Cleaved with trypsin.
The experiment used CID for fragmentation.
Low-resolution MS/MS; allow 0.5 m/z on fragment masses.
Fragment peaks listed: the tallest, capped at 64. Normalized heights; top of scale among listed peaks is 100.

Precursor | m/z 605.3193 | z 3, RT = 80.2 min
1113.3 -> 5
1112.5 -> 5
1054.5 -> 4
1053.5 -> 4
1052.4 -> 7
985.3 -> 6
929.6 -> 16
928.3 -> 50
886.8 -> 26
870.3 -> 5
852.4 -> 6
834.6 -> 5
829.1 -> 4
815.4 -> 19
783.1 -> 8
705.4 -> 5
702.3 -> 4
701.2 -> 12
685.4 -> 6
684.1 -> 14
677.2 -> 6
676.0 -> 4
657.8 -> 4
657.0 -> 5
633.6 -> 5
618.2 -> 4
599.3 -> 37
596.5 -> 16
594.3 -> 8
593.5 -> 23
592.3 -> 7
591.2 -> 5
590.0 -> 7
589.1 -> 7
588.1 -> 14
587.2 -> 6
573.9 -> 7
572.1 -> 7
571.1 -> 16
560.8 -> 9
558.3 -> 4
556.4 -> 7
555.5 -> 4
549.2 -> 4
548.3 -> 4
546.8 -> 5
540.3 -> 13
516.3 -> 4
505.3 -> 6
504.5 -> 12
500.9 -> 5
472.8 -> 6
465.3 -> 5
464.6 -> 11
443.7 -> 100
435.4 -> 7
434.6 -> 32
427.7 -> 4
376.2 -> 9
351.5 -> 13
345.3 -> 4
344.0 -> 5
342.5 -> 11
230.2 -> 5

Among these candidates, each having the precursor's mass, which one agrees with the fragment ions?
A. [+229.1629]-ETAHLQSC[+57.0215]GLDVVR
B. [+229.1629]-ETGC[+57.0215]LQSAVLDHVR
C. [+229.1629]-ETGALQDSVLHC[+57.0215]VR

Option C.

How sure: 99%
Interpreted peaks: y5++ = 342.5; y4+ = 571.1; y4+ iso1 = 572.1; b4+ = 588.1; b4+ iso1 = 589.1; parent-H2O+++ = 599.3; y5+ = 684.1; b5+ = 701.2; b5+ iso1 = 702.3; y6+ = 783.1; y7+ = 870.3; y8+ = 985.3